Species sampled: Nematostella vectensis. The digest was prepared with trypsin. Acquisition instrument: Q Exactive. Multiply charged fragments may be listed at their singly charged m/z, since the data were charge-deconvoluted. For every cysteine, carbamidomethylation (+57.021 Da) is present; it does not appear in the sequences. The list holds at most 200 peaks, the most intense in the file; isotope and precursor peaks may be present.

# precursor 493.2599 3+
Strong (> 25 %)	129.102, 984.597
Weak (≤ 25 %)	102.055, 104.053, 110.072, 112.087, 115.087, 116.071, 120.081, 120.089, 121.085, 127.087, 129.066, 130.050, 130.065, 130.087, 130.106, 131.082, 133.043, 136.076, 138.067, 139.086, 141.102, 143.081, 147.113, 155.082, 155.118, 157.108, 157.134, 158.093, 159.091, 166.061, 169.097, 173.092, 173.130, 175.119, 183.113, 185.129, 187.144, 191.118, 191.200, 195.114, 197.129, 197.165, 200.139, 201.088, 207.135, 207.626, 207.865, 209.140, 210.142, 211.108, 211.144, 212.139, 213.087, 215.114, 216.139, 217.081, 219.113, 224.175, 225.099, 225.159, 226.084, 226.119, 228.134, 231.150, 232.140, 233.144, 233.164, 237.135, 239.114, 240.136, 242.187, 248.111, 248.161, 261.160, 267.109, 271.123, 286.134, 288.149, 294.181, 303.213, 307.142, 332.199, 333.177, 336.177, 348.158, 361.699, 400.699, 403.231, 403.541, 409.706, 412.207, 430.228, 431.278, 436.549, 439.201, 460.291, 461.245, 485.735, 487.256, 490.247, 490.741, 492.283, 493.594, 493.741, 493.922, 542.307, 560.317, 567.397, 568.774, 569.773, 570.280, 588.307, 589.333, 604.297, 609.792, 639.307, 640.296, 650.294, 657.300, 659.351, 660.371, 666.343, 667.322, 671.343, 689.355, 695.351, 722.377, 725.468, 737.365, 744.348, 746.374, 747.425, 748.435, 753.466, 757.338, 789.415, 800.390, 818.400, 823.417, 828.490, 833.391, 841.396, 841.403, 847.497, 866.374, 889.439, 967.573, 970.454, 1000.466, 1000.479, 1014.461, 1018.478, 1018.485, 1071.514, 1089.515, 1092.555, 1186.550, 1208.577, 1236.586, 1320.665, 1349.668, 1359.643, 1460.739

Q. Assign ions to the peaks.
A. 102.055 Imm-E, 112.087 Imm-R-NH3, 120.081 Imm-F, 121.085 Imm-F iso1, 157.108 y1-H2O, 158.093 y1-NH3, 175.119 y1, 207.626 y3-NH3++, 216.139 y3++, 224.175 b2-H2O, 225.159 b2-NH3, 242.187 b2, 303.213 y2, 332.199 internal-LFA, 336.177 y5-H2O++, 348.158 internal-FAE, 400.699 y6-H2O++, 409.706 y6++, 431.278 y3, 460.291 b4, 487.256 precursor-H2O+++, 542.307 y4-H2O, 560.317 y4, 589.333 b5, 609.792 y10-H2O++, 660.371 b6, 671.343 y5-H2O, 689.355 y5, 789.415 b7, 800.390 y6-H2O, 818.400 y6, 889.439 y7, 1000.466 y8-H2O, 1018.478 y8, 1071.514 y9-H2O, 1089.515 y9, 1236.586 y10, 1349.668 y11

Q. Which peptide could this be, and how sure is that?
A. KLFAEAEEEQKR (near certain)

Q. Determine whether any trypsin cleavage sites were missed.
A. Missed after K1 and K11; count 2.

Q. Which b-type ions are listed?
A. b2, b4, b5, b6 and b7.

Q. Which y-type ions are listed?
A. y1, y2, y3, y4, y5, y6, y7, y8, y9, y10 and y11.

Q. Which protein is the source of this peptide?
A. Vesicle-fusing ATPase (NEMVEDRAFT_v1g171134, A7SJ74), residues 303 to 314.